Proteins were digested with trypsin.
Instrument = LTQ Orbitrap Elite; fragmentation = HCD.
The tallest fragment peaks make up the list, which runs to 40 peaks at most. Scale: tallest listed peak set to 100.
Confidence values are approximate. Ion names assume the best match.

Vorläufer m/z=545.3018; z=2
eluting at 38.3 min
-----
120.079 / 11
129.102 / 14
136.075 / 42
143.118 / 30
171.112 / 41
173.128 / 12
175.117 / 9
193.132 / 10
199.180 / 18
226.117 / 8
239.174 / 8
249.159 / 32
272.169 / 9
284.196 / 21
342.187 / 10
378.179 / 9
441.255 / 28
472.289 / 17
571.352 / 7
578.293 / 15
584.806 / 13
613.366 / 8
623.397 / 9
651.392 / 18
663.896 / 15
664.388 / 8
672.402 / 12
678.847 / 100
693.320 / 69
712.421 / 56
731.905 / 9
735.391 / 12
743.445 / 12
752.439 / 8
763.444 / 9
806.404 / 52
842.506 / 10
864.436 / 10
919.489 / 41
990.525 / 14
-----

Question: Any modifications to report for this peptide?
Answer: Yes (carbamidomethylation on C8).

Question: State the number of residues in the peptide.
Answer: Number of residues: 10.

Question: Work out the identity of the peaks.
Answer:
ion	m/z
y6	693.320
b7	712.421
y7	806.404
b2	171.112
y8	919.489
a2	143.118
b3	284.196
y5	578.293
y9	990.525
y1-H2O	129.102
y3	378.179

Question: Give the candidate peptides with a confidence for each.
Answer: VALIDSLC[Carbamidomethyl]AK
Certainty: 0.99

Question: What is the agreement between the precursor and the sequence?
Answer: -0.9 ppm, based on a calculated m/z of 545.3023.